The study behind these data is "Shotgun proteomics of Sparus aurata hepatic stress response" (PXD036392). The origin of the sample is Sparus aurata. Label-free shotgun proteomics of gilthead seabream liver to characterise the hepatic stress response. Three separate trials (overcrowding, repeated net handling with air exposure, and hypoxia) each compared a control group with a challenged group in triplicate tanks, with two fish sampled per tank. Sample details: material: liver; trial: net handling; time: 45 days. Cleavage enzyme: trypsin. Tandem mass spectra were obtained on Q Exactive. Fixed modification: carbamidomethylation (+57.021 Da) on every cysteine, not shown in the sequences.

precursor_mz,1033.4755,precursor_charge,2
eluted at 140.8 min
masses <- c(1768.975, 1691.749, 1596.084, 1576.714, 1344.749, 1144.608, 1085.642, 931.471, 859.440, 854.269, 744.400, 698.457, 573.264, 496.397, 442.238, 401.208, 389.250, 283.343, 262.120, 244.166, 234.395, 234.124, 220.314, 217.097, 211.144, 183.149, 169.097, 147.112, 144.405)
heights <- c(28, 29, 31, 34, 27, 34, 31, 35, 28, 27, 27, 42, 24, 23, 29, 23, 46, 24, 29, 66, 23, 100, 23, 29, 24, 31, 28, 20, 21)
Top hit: NFLDGDEMTLADCNLLPK
Conf.: 90%
Competing matches: none
Mods: only the fixed ones
Elemental formula: C88H140N22O31S2
Monoisotopic mass: 2064.9496 Da
Bonds covered: 8 of 17
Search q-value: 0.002
Protein: Chloride intracellular channel protein (CLIC4, A0A671WJR3)
Neutral mass: 2064.936 Da
Stretches of unproven order: N1-F2, G5-M8, T9-A11, C13-L16
Interpreted peaks:
147.11 → y1
234.12 → a2
244.17 → y2
262.12 → b2
744.40 → y6
859.44 → y7
1144.61 → y10
1576.71 → y14
1691.75 → y15